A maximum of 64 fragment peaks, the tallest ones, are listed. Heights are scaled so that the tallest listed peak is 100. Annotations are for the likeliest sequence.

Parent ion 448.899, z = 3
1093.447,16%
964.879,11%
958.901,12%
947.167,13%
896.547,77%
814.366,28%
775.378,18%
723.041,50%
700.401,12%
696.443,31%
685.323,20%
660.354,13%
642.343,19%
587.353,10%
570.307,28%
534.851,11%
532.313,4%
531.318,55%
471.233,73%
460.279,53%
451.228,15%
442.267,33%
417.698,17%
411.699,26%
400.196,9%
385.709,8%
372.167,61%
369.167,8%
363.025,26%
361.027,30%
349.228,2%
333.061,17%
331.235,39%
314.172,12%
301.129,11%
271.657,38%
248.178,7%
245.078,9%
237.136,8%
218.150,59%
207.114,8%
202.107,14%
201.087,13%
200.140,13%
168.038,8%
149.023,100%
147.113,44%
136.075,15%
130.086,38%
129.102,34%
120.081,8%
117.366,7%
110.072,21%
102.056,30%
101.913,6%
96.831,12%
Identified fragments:
147.113 → y1 +K
218.150 → y2 +A
331.235 → y3 +L
460.279 → y4 +E
531.318 → y5 +A
660.354 → y6 +E
775.378 → y7 +D
372.167 → b3 +AYH
471.233 → b4 +V
570.307 → b5 +V
685.323 → b6 +D
814.366 → b7 +E
129.102 → y1-H2O
130.086 → y1-NH3
200.140 → y2-H2O
442.267 → y4-H2O
642.343 → y6-H2O
207.114 → a2
201.087 → internal EA
237.136 → internal HV
245.078 → internal DE
301.129 → internal YH
314.172 → internal VVD
400.196 → internal YHV
451.228 → internal HVVD
102.056 → immonium E
110.072 → immonium H
136.075 → immonium Y
Proposed peptides:
* AYHVVDEAELAK (prob. 0.99)
PTMs: none
Intensity explained: 57%
Bond coverage: 9 of 11
Neutral mass: 1343.675 Da

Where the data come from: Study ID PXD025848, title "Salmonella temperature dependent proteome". The sample originates from Salmonella enterica subsp. enterica serovar Typhimurium str. 14028S. Sample conditions: strain: 14028s (NCTC 12023); genotype: wild type; material: whole cell lysate; treatment: growth temperature 20 °C; medium: LB medium. The digesting enzyme was trypsin. Acquisition was done on Q Exactive.